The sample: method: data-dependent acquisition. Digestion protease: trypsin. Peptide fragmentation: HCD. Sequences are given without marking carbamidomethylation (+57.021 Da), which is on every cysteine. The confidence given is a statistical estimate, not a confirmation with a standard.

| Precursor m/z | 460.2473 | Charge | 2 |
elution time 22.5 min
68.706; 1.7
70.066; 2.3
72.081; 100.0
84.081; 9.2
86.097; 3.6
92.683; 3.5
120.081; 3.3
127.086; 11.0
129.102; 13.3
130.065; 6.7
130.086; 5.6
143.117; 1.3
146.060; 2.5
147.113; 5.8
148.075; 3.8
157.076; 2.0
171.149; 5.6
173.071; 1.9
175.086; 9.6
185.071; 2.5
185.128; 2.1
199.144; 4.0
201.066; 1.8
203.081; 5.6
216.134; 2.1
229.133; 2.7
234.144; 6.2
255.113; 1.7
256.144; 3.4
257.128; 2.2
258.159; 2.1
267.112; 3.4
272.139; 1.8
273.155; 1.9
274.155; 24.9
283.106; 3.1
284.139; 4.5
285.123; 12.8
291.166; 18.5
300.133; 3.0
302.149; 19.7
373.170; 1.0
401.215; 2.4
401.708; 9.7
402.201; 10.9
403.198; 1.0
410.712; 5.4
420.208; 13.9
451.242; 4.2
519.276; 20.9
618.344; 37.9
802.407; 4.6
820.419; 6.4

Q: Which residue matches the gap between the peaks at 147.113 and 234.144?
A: A residue mass of 87.032, that of serine (S), matches the observed gap of 87.031.

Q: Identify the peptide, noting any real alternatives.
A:
#1 VW(+15.99)VVEGSK: very likely, 90%

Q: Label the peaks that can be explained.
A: 72.081 immonium V; 84.081 immonium K-NH3; 129.102 y1-H2O; 130.086 y1-NH3; 147.113 y1; 171.149 internal VV-CO; 199.144 internal VV; 216.134 y2-H2O; 234.144 y2; 273.155 y3-H2O; 274.155 a2; 284.139 b2-H2O; 291.166 y3; 302.149 b2; 373.170 internal VEGS; 401.215 b3; 401.708 y7-H2O++; 402.201 y4-H2O; 410.712 y7++; 420.208 y4; 451.242 precursor-H2O++; 519.276 y5; 618.344 y6; 802.407 y7-H2O; 820.419 y7

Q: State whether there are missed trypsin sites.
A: No missed cleavages.

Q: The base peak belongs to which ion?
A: The signal at m/z 72.081 is annotated immonium V: the immonium ion of valine.